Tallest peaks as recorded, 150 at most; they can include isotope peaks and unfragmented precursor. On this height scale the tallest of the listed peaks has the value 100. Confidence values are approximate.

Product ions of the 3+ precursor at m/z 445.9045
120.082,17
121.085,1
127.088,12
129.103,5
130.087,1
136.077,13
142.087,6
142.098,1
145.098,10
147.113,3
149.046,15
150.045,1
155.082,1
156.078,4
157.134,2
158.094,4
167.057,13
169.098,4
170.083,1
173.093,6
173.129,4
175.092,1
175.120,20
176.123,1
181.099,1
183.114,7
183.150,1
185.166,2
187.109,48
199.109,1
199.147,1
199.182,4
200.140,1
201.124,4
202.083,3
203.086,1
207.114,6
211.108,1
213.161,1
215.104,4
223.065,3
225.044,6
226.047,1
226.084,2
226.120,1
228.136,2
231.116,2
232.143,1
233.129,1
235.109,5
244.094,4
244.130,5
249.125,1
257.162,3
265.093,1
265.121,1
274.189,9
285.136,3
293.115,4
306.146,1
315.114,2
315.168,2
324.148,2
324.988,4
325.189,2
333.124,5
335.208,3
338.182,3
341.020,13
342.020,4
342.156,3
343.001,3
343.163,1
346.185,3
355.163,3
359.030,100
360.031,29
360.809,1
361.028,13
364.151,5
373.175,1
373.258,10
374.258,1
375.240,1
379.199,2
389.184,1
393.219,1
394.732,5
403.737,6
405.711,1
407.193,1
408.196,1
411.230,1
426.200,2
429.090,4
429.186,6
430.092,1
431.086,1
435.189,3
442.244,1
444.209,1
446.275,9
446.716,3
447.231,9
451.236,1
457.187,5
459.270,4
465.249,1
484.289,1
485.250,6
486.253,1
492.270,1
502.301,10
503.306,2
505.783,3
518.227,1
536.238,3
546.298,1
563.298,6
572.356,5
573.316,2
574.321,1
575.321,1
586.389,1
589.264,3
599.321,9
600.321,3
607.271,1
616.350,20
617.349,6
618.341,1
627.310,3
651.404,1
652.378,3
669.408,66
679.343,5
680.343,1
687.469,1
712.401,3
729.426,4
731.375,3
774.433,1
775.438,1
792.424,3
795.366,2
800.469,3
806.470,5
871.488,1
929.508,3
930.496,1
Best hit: TAAYEALNEVVR
Certainty: 99%
Close rivals: none close
Mods: none | Elemental formula: C58H94N16O20 | Calculated monoisotopic mass: 1334.6830 Da | Intensity explained: 22% | Bond coverage: 10 of 11 | Protein's organism: Arabidopsis thaliana | Observed mass: 1334.692 Da
Peak annotations: 136.077 (immonium Y); 145.098 (a2); 155.082 (b2-H2O); 158.094 (y1-NH3); 173.093 (b2); 175.120 (y1); 176.123 (y1 M+1); 226.120 (b3-H2O); 244.130 (b3); 257.162 (y2-NH3); 274.189 (y2); 306.146 (internal AAY); 343.163 (internal NEV); 364.151 (internal AYE); 373.258 (y3); 374.258 (y3 M+1); 379.199 (a4); 389.184 (b4-H2O); 407.193 (b4); 435.189 (internal AAYE); 484.289 (y4-H2O); 502.301 (y4); 503.306 (y4 M+1); 518.227 (b5-H2O); 536.238 (b5); 589.264 (b6-H2O); 599.321 (y5-NH3); 600.321 (y5-NH3 M+1); 607.271 (b6); 616.350 (y5); 617.349 (y5 M+1); 712.401 (y6-NH3); 729.426 (y6); 800.469 (y7); 929.508 (y8)

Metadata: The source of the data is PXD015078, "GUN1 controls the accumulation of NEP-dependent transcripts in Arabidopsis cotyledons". Species of origin: Arabidopsis thaliana. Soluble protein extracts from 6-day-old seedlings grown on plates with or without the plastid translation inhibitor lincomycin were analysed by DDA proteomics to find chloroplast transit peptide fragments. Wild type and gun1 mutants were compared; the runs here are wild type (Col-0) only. Conditions of this sample: strain: Col-0; genotype: wild type; material: seedlings (cotyledons); treatment: lincomycin; time: 6 days after sowing; extract: soluble protein fraction. The enzyme used for digestion was trypsin. Analysis was carried out on Q Exactive.